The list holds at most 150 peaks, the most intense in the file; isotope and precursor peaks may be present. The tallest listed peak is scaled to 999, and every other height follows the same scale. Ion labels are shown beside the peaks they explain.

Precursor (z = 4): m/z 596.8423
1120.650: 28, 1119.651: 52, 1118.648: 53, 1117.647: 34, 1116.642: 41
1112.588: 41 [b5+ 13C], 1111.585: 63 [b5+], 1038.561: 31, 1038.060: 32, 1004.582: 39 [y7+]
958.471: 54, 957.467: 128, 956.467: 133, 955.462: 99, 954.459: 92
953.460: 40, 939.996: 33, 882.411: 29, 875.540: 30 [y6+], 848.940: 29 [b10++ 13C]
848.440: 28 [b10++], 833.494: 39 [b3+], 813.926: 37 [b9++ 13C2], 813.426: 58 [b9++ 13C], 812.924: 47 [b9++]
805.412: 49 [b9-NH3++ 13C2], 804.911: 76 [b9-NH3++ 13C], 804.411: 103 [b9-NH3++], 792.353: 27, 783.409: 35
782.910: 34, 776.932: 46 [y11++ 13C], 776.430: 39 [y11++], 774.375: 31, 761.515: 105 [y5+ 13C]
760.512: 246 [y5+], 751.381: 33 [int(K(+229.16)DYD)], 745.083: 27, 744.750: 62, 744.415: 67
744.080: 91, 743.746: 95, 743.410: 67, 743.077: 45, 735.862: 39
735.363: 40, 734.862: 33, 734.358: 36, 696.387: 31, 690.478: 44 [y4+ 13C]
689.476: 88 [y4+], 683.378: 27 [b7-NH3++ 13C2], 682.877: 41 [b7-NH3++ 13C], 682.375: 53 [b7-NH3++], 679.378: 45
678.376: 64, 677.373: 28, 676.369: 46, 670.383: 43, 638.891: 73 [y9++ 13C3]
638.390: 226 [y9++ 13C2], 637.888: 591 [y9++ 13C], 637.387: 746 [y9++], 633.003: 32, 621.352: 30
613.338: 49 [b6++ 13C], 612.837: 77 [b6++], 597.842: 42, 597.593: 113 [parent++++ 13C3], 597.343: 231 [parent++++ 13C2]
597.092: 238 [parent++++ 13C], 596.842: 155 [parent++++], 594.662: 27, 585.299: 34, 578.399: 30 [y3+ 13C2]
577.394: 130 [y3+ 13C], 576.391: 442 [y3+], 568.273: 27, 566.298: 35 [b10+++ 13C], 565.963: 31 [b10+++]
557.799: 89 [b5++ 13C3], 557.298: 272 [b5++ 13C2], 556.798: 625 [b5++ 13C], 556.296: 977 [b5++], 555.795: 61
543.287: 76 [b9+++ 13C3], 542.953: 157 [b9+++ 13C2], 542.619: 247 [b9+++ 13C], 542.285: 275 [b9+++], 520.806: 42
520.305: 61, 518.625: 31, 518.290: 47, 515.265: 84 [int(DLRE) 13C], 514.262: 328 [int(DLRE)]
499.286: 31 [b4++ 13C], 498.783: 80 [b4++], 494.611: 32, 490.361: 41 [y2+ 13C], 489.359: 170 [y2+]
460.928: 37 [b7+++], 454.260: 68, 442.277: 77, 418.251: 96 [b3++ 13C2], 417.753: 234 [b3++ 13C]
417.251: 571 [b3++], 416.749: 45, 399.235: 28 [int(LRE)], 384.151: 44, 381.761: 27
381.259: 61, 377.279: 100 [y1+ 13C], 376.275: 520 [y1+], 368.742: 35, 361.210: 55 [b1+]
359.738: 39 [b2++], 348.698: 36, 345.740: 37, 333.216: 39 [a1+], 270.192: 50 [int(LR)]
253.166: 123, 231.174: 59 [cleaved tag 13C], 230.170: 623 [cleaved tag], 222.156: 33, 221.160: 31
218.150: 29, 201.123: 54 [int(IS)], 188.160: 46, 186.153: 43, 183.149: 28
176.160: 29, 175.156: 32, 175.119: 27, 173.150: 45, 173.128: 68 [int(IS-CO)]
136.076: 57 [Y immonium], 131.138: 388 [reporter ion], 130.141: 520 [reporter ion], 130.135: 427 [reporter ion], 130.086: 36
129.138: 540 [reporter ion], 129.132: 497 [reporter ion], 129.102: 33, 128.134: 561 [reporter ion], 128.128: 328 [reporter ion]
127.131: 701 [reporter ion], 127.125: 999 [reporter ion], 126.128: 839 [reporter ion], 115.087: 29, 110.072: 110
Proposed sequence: (+229.16)-MK(+229.16)DYDLREDAISIK(+229.16)
Conf.: 99%
Competing matches: n/a
Mods: a TMT 6/10/11-plex tag on the N-terminus, a TMT 6/10/11-plex tag on K2 and a TMT 6/10/11-plex tag on K14
Formula: C97[13C]12H181N22[15N]3O31S
Precursor mass error: +0.5 ppm
Backbone bonds with an ion: 13 of 13
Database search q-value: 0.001
From protein: Nebulin (Neb, A0A571BF58)
Taxon: Mus musculus
Order not shown by the fragments: none

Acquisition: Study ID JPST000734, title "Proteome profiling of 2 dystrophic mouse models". Origin (species): Mus musculus. Protease: trypsin. Acquisition: HCD on Q Exactive.